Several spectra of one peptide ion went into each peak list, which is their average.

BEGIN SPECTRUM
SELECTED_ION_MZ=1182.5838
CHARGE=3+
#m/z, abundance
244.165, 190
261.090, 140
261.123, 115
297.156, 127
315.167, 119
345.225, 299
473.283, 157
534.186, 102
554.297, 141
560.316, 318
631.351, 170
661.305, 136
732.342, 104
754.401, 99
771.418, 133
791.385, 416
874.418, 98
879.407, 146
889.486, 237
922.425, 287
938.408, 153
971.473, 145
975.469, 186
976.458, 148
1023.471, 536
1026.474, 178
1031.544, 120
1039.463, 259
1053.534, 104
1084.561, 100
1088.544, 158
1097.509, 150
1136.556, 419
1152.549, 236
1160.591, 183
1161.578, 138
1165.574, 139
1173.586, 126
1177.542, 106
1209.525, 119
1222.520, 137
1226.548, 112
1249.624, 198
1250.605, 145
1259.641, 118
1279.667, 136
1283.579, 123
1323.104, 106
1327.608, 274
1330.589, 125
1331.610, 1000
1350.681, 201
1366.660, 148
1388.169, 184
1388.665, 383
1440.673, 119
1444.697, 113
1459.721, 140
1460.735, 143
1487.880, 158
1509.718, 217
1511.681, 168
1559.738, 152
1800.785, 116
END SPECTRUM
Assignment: VTNLTELLPGITHEQVC[+57.0215]EAITEAFFAHYGER [confident]
Elemental formula: C158H241N41O50S | Monoisotopic mass: 3544.7297 Da | Backbone bonds with an ion: 14 of 30 | Protein: Lipoate-protein ligase A (lplA, P32099) | Location: 185-215
Fragment ions:
- 661.305: y5
- 732.342: y6
- 879.407: y7
- 1026.474: y8
- 1097.509: y9
- 1226.548: y10
- 1327.608: y11
- 1440.673: y12
- 1800.785: y15
- 1331.610: y23²⁺
- 1388.169: y24²⁺
- 1444.697: y25²⁺
- 1559.738: y27²⁺
- 315.167: b3
- 771.418: b7
- 1053.534: b19²⁺
- 1160.591: b21²⁺
- 1209.525: y10-NH3
- 1323.104: y23-NH3²⁺
- 297.156: b3-H2O
- 754.401: b7-NH3
- 1388.665: y24²⁺ 13C

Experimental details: Sample organism: Escherichia coli. The fragmentation method was HCD.